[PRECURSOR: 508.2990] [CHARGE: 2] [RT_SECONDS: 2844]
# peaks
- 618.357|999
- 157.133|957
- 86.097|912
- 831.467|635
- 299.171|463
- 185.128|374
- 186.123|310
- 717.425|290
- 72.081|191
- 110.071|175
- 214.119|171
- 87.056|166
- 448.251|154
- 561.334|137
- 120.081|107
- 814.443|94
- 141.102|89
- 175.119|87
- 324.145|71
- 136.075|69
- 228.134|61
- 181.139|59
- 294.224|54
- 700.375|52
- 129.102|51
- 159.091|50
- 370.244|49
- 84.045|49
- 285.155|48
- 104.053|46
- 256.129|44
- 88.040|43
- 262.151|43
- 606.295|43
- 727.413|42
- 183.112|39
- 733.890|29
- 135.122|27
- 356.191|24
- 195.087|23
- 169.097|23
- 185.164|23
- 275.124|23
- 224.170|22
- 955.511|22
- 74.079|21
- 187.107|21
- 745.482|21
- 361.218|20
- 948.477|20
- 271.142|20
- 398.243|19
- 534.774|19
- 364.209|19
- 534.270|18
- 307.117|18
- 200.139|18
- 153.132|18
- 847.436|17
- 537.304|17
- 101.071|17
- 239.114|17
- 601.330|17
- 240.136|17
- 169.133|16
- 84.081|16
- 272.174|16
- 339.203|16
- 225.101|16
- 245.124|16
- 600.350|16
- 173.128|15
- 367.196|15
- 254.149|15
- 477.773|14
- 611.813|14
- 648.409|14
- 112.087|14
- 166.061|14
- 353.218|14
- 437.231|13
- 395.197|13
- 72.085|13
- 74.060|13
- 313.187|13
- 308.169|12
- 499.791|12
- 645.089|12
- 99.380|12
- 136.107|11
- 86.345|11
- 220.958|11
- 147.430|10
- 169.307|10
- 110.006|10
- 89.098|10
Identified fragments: imm V (72.081), imm L/I (86.097), imm N (87.056), imm R-NH3 (112.087), a2 (157.133), internal-SV-H2O (169.097), y1 (175.119), b2 (185.128), internal-NV-CO (186.123), internal-SV (187.107), internal-IN-CO (200.139), internal-NV (214.119), internal-IN (228.134), y2-NH3 (245.124), y2 (262.151), internal-NVG (271.142), b3 (299.171), y3 (361.218), a4 (370.244), b4 (398.243), y4 (448.251), y5 (561.334), y6-H2O (600.350), y6-NH3 (601.330), y6 (618.357), y7 (717.425), y8-NH3 (814.443), y8 (831.467)
Peptide: AINVGLSVSR
Assignment confidence: 99%
Modifications: none
Elemental formula: C43H78N14O14
Theoretical neutral mass: 1014.5822 Da
Mass error: +1.2 ppm
Explained intensity: 76%
Backbone bonds with an ion: 8 of 9
Species: Homo sapiens
Residues the ladder does not order: A1-I2

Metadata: Sample: Homo sapiens. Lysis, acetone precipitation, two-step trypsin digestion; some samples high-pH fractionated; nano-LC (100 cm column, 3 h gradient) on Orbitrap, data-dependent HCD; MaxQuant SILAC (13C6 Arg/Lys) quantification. Sample conditions: strain: HCA2-hTert; material: primary fibroblasts; genotype: ATG7 knockout; treatment: heavy SILAC labeling (13C6 Arg, 13C6 Lys); time: 4 days of labeling; medium: SILAC MEM with 15% dialyzed FBS; setting: confluent quiescent culture. Fragmented using HCD.